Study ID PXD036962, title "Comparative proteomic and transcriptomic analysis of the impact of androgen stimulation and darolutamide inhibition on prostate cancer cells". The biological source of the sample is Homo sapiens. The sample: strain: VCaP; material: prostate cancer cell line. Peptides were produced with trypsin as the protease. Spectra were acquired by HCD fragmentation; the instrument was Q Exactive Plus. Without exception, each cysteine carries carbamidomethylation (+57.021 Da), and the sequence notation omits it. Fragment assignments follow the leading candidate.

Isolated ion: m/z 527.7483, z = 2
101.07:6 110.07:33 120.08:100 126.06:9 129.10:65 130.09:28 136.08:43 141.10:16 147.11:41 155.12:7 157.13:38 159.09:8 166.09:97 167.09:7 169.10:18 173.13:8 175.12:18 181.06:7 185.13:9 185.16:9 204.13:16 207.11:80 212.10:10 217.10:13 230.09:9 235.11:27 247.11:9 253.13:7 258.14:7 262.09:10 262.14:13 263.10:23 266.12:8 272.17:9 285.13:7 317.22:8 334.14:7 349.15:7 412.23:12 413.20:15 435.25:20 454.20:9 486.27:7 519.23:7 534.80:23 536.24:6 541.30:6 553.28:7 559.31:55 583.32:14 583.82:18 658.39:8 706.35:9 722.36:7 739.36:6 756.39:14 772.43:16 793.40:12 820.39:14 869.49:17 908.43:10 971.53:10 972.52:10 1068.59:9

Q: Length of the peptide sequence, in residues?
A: Residues: 9.

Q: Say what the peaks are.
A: y1 at 147.11 | y2 at 262.14 | y5 at 559.31 | y6 at 706.35 | y7 at 820.39 | b2 at 235.11 | b3 at 349.15 | y1-H2O at 129.10 | y1-NH3 at 130.09 | y5-H2O at 541.30 | y7-CH4SO at 756.39 | b2-H2O at 217.10 | a2 at 207.11 | p-NH3++ at 519.23 | immonium F at 120.08

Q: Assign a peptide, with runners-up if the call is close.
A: SFNM[+15.9949]PSLDK
P(correct): 0.99
Alternatives: none

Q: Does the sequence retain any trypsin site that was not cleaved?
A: Missed sites: 0.

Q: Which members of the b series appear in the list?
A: b2 and b3.

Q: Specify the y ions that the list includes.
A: y1, y2, y5, y6 and y7.